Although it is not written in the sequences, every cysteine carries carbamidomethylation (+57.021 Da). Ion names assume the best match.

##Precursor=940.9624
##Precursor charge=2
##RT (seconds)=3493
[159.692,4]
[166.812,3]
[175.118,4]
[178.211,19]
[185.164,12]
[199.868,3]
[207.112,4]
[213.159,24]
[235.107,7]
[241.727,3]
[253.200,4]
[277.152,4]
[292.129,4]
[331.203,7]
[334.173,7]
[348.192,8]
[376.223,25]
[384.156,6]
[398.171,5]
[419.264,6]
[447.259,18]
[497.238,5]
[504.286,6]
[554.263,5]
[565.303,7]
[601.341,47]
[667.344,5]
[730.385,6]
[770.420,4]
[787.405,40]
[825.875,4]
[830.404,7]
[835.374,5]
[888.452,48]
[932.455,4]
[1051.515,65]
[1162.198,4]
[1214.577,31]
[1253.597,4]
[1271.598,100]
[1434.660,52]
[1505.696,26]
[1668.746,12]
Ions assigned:
y1 175.118
y3 504.286
y4 601.341
y5 730.385
y6 787.405
y7 888.452
y8 1051.515
y9 1214.577
y10 1271.598
y11 1434.660
y12 1505.696
y13 1668.746
b2 213.159
b3 376.223
b4 447.259
b6 667.344
b7 830.404
y10-H2O 1253.597
y13-H2O^2 825.875
a2 185.164
a4 419.264
parent-NH3^2 932.455
int. YA-CO 207.112
int. YA 235.107
int. LY 277.152
int. AYG 292.129
int. LYA 348.192
int. YGY 384.156
int. YAY 398.171
Top hit: VLYAYGYYTGEPSK[+114.0429]R
How sure: high, 99%
Alternative assignments: none
Formula: C87H125N21O26
Monoisotopic mass: 1879.9105 Da
Explained intensity: 88%
Residues the ladder does not order: V1-L2, S13-K14

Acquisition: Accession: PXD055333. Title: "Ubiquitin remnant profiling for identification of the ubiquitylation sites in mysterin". The specimen is from Homo sapiens. Proteolysis: trypsin. Spectra were recorded on Orbitrap Fusion Lumos using HCD fragmentation.